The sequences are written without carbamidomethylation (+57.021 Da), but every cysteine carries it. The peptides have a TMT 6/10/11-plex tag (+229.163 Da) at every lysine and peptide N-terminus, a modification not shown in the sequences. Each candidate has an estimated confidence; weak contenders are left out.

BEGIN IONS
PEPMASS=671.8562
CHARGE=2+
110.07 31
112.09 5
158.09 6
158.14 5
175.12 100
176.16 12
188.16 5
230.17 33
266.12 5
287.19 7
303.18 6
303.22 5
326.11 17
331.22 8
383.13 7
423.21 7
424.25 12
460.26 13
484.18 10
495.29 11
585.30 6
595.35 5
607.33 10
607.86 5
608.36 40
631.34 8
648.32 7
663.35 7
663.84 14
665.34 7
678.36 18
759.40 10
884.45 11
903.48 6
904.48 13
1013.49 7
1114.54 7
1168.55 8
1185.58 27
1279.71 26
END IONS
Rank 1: TEFAPQHQR
Certainty: near certain
Mods: only the fixed ones; Precursor error: -1.0 ppm; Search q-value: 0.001; Protein: Uncharacterized protein (NEMVEDRAFT_v1g243450, A7S7W7); Position in protein: 489-497; Protein's organism: Nematostella vectensis; Precursor neutral mass: 1341.698 Da; Order not shown by the fragments: P5-Q6
Ion assignments:
y1	175.12
tag ion	230.17
imm. H	110.07
b4	678.36
b2	460.26
b3	607.33
b1	331.22
y3-NH3	423.21
y5	665.34
y5-NH3	648.32
y1-NH3	158.09
b6	903.48
y2	303.18
a1	303.22
int. QH	266.12
imm. R-NH3	112.09

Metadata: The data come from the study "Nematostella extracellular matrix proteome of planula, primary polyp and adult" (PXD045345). The sample under study is from Nematostella vectensis. Experimental condition: material: decellularized mesoglea (extracellular matrix). The sample was digested using trypsin. Instrument | Q Exactive.